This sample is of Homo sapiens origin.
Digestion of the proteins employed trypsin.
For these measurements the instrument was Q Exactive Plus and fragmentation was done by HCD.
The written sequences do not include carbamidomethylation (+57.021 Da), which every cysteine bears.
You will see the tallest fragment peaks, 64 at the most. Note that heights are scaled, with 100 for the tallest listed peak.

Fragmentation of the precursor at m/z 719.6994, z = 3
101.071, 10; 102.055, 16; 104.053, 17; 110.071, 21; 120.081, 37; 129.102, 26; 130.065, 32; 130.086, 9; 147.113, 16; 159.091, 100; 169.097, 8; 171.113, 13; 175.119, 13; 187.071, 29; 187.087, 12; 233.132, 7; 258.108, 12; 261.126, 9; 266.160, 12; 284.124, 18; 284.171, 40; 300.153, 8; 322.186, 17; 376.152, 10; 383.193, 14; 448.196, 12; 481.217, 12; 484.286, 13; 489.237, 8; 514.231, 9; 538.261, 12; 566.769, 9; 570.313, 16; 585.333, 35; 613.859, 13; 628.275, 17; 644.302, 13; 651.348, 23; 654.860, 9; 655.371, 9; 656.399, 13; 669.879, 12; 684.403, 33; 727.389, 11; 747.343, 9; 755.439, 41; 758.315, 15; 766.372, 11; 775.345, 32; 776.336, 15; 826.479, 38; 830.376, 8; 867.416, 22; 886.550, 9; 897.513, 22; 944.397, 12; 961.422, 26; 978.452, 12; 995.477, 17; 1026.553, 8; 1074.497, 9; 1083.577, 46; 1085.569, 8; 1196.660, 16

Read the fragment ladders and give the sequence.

Precursor neutral mass is 2156.076 Da (m/z 719.6994, charge state 3+).

y series, read from the C-terminus, beginning at water plus a proton (19.018):
y1 147.113: +128.095 = K
y2 284.171: +137.058 = H
y4 484.286: +200.115 = maybe L/I + S, or T + V; order not shown
y5 585.333: +101.047 = T
y6 684.403: +99.070 = V
y7 755.439: +71.036 = A
y8 826.479: +71.040 = A
y9 897.513: +71.034 = A
y10 1026.553: +129.040 = E
y11 1083.577: +57.024 = G
y12 1196.660: +113.083 = L/I
Subtract the last y ion from the whole peptide (MH+): 960.42 = a stretch of undetermined residues

b ladder, read from the N-terminal end, beginning with a proton (1.007):
b 514.231: +513.224 = a stretch of undetermined residues
b 628.275: +114.044 = N
b 775.345: +147.070 = F
b 961.422: +186.077 = W
b 1074.497: +113.075 = L/I

The steps fix (513.224 Da)NFWLGEAAAVT(200.115 Da)HK, where a mass stands for residues that they leave open. Leu and Ile weigh the same, so both are written L.

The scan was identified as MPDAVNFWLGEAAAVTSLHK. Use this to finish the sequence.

- MPDAV: calculated 513.226, observed 513.224
- SL: calculated 200.116, observed 200.115
The peptide's calculated mass is 2156.072 Da.

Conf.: confident, 99%
Annotation: 102.055 = E immonium, 104.053 = M immonium, 110.071 = H immonium, 120.081 = F immonium, 129.102 = y1-H2O, 130.086 = y1-NH3, 147.113 = y1, 159.091 = W immonium, 171.113 = AV internal, 187.071 = DA internal, 258.108 = GEA internal, 266.160 = y2-H2O, 284.124 = PDA internal, 284.171 = y2, 300.153 = LGE internal, 383.193 = PDAV internal, 448.196 = NFW internal, 484.286 = y4, 514.231 = b5, 585.333 = y5, 628.275 = b6, 644.302 = PDAVNF internal, 684.403 = y6, 747.343 = a7, 755.439 = y7, 758.315 = b7-NH3, 775.345 = b7, 826.479 = y8, 897.513 = y9, 944.397 = b8-NH3, 961.422 = b8, 1026.553 = y10, 1074.497 = b9, 1083.577 = y11, 1196.660 = y12